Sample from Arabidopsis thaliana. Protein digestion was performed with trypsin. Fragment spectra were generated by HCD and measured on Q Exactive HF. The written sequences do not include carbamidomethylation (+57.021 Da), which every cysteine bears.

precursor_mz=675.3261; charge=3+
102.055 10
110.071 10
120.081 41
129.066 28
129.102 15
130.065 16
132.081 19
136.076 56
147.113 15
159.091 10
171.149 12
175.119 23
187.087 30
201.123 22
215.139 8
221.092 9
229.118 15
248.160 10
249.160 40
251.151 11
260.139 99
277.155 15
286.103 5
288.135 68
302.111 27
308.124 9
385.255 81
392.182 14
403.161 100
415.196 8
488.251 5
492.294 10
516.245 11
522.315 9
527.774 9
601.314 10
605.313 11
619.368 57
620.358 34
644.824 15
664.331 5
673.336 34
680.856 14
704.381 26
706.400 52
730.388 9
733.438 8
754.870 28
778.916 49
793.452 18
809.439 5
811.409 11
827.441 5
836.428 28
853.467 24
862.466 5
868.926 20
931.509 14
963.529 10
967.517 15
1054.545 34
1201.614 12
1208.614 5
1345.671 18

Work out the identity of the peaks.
{"175.119": "y1 +R", "385.255": "y3 +PI", "522.315": "y4 +H", "619.368": "y5 +P", "706.400": "y6 +S", "853.467": "y7 +F", "967.517": "y8 +N", "1054.545": "y9 +S", "527.774": "y9++", "1201.614": "y10 +F", "601.314": "y10++", "644.824": "y11++ +S", "1345.671": "y12 +G", "673.336": "y12++", "754.870": "y13++ +Y", "811.409": "y14++ +L", "868.926": "y15++ +D", "288.135": "b2 +TW", "403.161": "b3 +D", "516.245": "b4 +L", "664.331": "y12-H2O++", "260.139": "a2", "488.251": "a4", "201.123": "internal DL-CO", "221.092": "internal YG", "229.118": "internal DL", "249.160": "internal LY-CO", "277.155": "internal LY", "302.111": "internal WD", "308.124": "internal YGS", "392.182": "internal DLY", "415.196": "internal WDL", "110.071": "imm(H)", "120.081": "imm(F)", "136.076": "imm(Y)", "159.091": "imm(W)"}

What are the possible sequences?
1. TWDLYGSFSNFSPHPIR [very strong, 99%]
Looks chimeric with: HILQQLETMNIVELDTK (3+, m/z 675.69): y1 147.113, y2 248.160, b2 251.151, b4 492.294, y5 605.313, y6 704.381, b6 733.438, y8 931.509, b8 963.529, b10 1208.614